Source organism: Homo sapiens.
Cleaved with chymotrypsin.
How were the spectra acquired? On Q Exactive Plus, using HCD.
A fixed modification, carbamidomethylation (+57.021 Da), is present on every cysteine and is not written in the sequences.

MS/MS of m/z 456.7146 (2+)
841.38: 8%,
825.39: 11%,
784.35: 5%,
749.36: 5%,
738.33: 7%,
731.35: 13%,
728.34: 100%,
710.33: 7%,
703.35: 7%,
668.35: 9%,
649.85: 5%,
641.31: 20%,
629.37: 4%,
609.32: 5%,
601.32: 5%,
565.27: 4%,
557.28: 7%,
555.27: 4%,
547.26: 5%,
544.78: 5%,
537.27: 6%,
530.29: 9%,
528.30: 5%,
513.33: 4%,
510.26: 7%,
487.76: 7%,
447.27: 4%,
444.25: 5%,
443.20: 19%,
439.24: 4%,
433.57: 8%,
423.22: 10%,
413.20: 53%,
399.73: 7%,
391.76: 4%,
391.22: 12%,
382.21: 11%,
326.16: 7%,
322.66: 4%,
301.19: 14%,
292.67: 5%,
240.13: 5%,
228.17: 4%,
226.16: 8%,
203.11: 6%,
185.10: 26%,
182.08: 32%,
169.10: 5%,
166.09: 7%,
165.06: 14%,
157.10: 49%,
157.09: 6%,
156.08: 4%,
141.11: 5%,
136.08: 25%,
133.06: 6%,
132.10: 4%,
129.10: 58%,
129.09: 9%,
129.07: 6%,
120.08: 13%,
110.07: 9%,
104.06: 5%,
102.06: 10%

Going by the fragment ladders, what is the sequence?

A neutral mass of 911.415 Da follows from the precursor at m/z 456.7146 with charge 2+.

Take water plus a proton (19.018) as the start and read the y series from the C-terminus:
y1 182.08: +163.06 = Y
y? 510.26: +328.18 = an unresolved gap
y? 641.31: +131.05 = M
y? 728.34: +87.03 = S
y? 825.39: +97.05 = P
Step from the final y ion to the whole peptide (MH+): 87.03 = S

b series from the N-terminal end, starting value H+ (1.007):
b2 185.10: +184.09 = a gap, perhaps P + S
b? 731.35: +546.25 = an unresolved gap
Delta mass, final b ion to full peptide (MH+ minus water): 163.06 = Y

Together the steps give SPSM{328.18}Y, with each open stretch written as its mass.

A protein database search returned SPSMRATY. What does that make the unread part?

328.18: RAT, 328.186 by calculation
The peptide's calculated mass is 911.417 Da.

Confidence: 99%
Explained peaks:
- imm M, 104.06
- imm Y, 136.08
- a2, 157.10
- y1, 182.08
- b2, 185.10
- y7^2, 413.20
- y4, 510.26
- y5, 641.31
- a7, 703.35
- y6-H2O, 710.33
- y6, 728.34
- b7, 731.35
- y7, 825.39